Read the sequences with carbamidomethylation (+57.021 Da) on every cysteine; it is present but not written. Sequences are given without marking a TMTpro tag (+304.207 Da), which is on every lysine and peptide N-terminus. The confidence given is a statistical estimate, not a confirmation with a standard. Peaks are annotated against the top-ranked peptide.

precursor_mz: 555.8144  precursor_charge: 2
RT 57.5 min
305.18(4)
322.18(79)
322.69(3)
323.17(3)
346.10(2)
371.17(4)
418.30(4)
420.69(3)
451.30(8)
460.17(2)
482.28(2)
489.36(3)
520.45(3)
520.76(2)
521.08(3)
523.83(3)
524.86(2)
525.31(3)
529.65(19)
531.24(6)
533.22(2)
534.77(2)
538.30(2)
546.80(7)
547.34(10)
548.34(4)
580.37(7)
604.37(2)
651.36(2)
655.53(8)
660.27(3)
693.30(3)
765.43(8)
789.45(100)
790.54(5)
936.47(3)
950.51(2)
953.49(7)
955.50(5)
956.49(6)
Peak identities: y2-NH3+ = 305.18, y2+ = 322.18, b1+ = 418.30, b2+ = 489.36, y4-H2O+ = 533.22, prec-H2O++ = 546.80, y5-H2O+ = 604.37, y6+ = 693.30, b5+ = 789.45, b5+ 13C = 790.54, b6+ = 936.47
Hits:
#1 LAANDFR: 0.95
Formula: C43[13C]7H80N12[15N]2O14; Calculated mass: 1109.6154 Da; Precursor mass error: -1.0 ppm; Explained intensity: 61%; Bonds covered: 4 of 6; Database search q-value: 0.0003; Order not shown by the fragments: A3-D5

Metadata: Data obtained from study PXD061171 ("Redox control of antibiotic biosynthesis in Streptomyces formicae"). Species of origin: Streptomyces formicae. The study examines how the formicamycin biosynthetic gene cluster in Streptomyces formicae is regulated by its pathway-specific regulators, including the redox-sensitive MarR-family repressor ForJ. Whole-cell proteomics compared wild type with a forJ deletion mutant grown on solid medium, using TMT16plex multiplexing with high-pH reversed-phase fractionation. Sample conditions: material: whole-cell biomass; medium: SFM agar; time: 5 days growth. Peptides were produced with trypsin as the protease. Instrument used: Orbitrap Eclipse. Fragmentation used: CID. The fragment scans are low resolution (about ±0.5 m/z).